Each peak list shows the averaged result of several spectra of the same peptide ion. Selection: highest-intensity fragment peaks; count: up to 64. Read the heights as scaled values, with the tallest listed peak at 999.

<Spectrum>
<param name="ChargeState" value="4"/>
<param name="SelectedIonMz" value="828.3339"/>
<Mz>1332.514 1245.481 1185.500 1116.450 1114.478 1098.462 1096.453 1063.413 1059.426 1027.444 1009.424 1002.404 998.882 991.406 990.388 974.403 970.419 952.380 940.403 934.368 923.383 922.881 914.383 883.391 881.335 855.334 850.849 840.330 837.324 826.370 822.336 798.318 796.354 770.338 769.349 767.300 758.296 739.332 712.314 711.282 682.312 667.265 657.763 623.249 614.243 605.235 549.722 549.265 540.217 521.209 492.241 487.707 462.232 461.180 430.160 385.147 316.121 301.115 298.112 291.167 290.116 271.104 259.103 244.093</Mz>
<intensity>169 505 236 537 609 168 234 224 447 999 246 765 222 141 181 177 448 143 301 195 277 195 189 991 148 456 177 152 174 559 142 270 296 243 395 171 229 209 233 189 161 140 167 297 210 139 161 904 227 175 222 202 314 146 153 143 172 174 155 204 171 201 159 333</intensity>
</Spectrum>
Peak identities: 291.167 [y3]; 492.241 [y6]; 549.265 [y7]; 769.349 [y9]; 826.370 [y10]; 883.391 [y11]; 970.419 [y12]; 1027.444 [y13]; 1114.478 [y14]; 1185.500 [y15]; 259.103 [b4]; 316.121 [b5]; 540.217 [b7]; 711.282 [b10]; 798.318 [b11]; 855.334 [b12]; 1002.404 [b13]; 1059.426 [b14]; 1116.450 [b15]; 1245.481 [b16]; 623.249 [b16^2]; 1332.514 [b17]; 767.300 [b20^2]; 934.368 [b24^2]; 998.882 [b25^2]; 1063.413 [b26^2]; 1009.424 [y13-H2O]; 1096.453 [y14-H2O]; 298.112 [b5-H2O]; 385.147 [b6-H2O]; 290.116 [b8-H2O^2]; 837.324 [b12-H2O]; 521.209 [b14-H2O^2]; 549.722 [b15-H2O^2]; 614.243 [b16-H2O^2]; 758.296 [b20-H2O^2]; 974.403 [a13]; 244.093 [int GGE]; 301.115 [int GGGE]
Match: GGSGGSHGGGSGFGGESGGSYGGGEEASGSGGGYGGGSGKS
How sure: secure
PTMs: none | Bonds covered: 24 of 40 | From protein: Keratin, type I cytoskeletal 9 (KRT9, P35527) | Residues: 580-620

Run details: The sample analysed here came from Homo sapiens. Fragmentation: HCD.